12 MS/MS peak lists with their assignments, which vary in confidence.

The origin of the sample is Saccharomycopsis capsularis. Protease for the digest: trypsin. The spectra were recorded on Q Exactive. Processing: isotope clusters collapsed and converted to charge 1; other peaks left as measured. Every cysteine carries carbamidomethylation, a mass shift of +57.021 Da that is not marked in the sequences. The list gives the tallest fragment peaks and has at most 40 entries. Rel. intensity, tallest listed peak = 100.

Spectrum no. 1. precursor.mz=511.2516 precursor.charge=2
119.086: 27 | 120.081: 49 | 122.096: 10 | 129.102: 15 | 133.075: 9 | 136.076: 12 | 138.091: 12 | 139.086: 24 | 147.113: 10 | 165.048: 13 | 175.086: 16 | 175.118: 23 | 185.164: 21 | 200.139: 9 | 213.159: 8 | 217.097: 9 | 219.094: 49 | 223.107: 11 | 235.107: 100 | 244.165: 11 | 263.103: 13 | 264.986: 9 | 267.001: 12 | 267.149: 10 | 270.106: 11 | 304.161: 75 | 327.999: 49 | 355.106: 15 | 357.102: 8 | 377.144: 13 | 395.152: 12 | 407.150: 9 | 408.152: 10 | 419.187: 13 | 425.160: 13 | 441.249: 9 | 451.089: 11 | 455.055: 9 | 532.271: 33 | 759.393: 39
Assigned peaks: -
Interpretation: unknown

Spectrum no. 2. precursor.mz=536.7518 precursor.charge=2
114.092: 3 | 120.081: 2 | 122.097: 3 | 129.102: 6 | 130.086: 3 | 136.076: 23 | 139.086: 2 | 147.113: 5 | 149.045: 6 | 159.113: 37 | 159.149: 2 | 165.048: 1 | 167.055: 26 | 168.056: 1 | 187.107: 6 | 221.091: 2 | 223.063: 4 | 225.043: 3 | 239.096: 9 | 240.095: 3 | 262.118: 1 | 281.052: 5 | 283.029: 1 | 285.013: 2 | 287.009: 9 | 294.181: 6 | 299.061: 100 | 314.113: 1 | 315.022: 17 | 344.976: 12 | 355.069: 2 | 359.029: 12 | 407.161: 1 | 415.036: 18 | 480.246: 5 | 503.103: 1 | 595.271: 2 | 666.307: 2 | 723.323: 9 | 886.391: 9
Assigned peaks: -
Interpretation: unassigned

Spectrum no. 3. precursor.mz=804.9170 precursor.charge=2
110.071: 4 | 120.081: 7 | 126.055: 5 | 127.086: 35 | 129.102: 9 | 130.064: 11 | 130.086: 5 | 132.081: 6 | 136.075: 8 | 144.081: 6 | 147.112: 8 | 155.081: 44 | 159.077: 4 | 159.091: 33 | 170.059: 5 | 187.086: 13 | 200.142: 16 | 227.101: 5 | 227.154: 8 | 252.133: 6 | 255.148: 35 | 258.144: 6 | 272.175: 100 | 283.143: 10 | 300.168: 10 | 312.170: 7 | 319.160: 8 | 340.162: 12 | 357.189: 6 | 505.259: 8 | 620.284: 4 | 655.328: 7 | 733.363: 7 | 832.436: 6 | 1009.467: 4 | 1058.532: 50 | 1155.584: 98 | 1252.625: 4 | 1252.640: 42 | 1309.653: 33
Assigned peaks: -
Interpretation: no peptide assigned

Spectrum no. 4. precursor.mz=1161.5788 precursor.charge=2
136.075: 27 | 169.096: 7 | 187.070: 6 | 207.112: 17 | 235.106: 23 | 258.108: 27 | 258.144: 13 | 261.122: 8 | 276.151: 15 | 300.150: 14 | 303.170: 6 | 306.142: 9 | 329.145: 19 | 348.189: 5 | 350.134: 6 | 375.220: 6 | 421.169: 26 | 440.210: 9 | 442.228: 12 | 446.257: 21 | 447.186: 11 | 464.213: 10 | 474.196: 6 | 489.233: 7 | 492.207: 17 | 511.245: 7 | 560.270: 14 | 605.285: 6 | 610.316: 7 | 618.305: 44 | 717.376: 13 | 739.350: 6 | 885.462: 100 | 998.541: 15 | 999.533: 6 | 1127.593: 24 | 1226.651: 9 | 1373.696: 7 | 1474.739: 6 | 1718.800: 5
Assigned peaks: 885.462: y9, 998.541: y10 +L, 1127.593: y11 +E, 1226.651: y12 +V, 235.106: b2 +YA, 306.142: b3 +A, 421.169: b4 +D, 492.207: b5 +A, 605.285: b6 +L, 474.196: b5-H2O, 207.112: a2, 464.213: a5, 187.070: internal AD, 258.108: internal AAD, 329.145: internal AADA, 348.189: internal TFV, 136.075: imm. Y
Interpretation: YAADALGDATFVELPEVGD(me)AVGK
Chance of being right: 20%
Alternatives: YAADALGDATFVELPE(me)VGDAVGK, probability 15%

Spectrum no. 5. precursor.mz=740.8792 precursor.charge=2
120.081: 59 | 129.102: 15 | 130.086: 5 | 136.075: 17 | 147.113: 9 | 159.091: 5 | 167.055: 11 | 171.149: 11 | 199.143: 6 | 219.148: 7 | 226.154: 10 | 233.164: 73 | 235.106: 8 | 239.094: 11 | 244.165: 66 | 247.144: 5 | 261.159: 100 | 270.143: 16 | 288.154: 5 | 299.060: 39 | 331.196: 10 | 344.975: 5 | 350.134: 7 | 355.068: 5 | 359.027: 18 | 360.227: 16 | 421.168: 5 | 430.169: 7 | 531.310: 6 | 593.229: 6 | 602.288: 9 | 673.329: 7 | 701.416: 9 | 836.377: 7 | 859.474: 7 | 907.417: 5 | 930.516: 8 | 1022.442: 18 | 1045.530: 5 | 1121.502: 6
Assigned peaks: -
Interpretation: unidentified

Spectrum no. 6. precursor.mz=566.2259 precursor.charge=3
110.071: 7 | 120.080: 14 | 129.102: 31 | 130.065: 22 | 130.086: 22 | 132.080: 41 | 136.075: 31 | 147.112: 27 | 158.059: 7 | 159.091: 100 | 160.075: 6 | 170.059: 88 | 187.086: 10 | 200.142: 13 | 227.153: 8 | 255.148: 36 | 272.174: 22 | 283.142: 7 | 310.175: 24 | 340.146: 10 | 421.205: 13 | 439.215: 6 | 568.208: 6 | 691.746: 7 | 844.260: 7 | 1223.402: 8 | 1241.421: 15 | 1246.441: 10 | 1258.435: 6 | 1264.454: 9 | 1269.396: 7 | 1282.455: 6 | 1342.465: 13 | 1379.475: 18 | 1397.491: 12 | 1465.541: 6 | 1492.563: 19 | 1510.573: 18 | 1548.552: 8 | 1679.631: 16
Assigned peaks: 147.112: y1 +K, 310.175: y2 +Y, 439.215: y3 +E, 1282.455: y11, 1397.491: y12 +D, 1510.573: y13 +L, 1258.435: b11, 129.102: y1-H2O, 130.086: y1-NH3, 421.205: y3-H2O, 568.208: y10-H2O++, 1264.454: y11-H2O, 1379.475: y12-H2O, 1492.563: y13-H2O, 1241.421: b11-NH3, 272.174: a2, 136.075: imm. Y, 159.091: imm. W
Interpretation: WLDESQSASTDEYK, carrying a calcium ion in place of two protons (+37.947 Da) at an undetermined site
Chance of being right: 40%

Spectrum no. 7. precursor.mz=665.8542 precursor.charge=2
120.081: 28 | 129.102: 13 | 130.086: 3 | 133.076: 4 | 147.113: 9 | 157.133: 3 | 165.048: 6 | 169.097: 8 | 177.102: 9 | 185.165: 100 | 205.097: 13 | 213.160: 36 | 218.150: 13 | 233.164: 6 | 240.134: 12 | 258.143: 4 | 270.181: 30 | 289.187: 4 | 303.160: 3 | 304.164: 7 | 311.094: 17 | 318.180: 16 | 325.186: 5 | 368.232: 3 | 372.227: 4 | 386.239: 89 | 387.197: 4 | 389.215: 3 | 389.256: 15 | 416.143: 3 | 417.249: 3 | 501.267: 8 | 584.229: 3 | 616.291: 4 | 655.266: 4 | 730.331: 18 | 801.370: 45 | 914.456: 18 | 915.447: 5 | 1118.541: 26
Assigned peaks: -
Interpretation: unidentified

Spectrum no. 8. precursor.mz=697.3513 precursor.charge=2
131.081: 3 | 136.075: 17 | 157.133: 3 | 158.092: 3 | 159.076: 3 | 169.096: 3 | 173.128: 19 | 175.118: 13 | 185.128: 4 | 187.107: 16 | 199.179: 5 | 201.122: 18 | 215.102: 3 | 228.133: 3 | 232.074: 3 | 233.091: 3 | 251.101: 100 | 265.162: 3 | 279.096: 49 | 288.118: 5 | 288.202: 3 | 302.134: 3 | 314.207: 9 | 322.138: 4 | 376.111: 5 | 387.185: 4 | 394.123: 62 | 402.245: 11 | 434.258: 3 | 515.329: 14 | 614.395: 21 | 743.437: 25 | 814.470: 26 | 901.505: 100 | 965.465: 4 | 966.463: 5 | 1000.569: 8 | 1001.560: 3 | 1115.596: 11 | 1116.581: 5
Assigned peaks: -
Interpretation: no peptide assigned

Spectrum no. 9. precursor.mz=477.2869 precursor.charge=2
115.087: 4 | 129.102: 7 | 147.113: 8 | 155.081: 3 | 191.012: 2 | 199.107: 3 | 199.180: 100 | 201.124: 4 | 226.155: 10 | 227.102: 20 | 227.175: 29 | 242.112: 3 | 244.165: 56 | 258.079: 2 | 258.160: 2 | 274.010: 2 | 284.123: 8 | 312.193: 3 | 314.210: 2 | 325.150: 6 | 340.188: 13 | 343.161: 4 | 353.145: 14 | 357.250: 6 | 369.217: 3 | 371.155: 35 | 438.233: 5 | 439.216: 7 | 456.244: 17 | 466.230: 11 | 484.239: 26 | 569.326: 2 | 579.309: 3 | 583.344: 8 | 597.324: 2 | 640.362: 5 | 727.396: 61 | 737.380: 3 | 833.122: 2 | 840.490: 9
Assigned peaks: 147.113: y1 +K, 244.165: y2 +P, 357.250: y3 +I, 583.344: y5 +PE, 640.362: y6 +G, 727.396: y7 +S, 840.490: y8 +L, 227.175: b2 +IL, 314.210: b3 +S, 597.324: b6 +GPE, 129.102: y1-H2O, 226.155: y2-H2O, 579.309: b6-H2O, 199.180: a2, 569.326: a6, 155.081: internal GP, 199.107: internal PE-CO, 201.124: internal LS, 227.102: internal PE, 242.112: internal SGP, 284.123: internal GPE, 340.188: internal PEI, 371.155: internal SGPE
Interpretation: ILSGPEIPK
Chance of being right: 99%
Modified residues: none
Precursor mass error: -0.1 ppm

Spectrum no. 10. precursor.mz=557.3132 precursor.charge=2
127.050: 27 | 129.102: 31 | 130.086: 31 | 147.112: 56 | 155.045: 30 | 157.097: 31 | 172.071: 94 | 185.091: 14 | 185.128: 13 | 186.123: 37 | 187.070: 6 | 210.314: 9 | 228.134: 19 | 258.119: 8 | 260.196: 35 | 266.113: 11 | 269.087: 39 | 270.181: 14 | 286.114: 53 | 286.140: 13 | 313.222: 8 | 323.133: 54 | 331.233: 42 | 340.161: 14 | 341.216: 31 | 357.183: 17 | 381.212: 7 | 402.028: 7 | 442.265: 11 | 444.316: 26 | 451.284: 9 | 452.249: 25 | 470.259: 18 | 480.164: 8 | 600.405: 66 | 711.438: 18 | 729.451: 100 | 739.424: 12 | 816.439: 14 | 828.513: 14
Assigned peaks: 147.112: y1 +K, 260.196: y2 +I, 331.233: y3 +A, 444.316: y4 +L, 600.405: y6 +GV, 729.451: y7 +E, 828.513: y8 +V, 172.071: b2 +GN, 286.114: b3 +N, 129.102: y1-H2O, 130.086: y1-NH3, 313.222: y3-H2O, 711.438: y7-H2O, 155.045: b2-NH3, 269.087: b3-NH3, 258.119: a3, 157.097: internal GV, 185.128: internal LA, 187.070: internal EG, 270.181: internal GVL, 286.140: internal VEG, 341.216: internal GVLA
Interpretation: GNNVEGVLAIK
Chance of being right: 90%
Modified residues: none
Precursor mass error: -6.4 ppm

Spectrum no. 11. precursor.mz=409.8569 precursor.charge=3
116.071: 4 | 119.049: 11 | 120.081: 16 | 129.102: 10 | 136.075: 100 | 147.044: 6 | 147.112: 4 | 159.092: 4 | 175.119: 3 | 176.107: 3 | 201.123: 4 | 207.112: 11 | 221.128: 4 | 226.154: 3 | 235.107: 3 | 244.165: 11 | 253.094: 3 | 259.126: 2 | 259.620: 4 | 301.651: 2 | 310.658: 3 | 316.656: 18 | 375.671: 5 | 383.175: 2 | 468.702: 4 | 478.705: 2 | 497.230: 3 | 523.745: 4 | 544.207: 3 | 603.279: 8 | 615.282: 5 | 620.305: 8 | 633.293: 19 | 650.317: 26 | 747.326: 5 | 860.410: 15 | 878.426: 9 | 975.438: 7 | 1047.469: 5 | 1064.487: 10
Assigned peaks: 147.112: y1 +K, 244.165: y2 +P, 383.175: y7++, 878.426: y8 +L, 497.230: y9++ +D, 1064.487: y10 +A, 235.107: b2 +YA, 129.102: y1-H2O, 226.154: y2-H2O, 747.326: y7-H2O, 860.410: y8-H2O, 975.438: y9-H2O, 1047.469: y10-NH3, 523.745: y10-H2O++, 207.112: a2, 136.075: imm. Y
Interpretation: YADLDPSALPK with a calcium ion in place of two protons (+37.947 Da); the site is not settled
Chance of being right: 90%

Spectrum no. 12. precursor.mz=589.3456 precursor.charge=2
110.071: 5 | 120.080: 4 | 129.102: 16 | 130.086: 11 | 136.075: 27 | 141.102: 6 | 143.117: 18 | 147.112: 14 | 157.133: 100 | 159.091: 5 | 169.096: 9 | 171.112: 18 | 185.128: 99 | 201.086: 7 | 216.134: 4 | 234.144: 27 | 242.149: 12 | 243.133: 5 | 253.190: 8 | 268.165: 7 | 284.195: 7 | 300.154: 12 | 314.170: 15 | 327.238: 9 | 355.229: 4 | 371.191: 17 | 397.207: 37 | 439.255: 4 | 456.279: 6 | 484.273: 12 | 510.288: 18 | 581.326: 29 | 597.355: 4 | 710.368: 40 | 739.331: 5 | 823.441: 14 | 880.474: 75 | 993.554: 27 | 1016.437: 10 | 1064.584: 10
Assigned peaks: -
Interpretation: no peptide assigned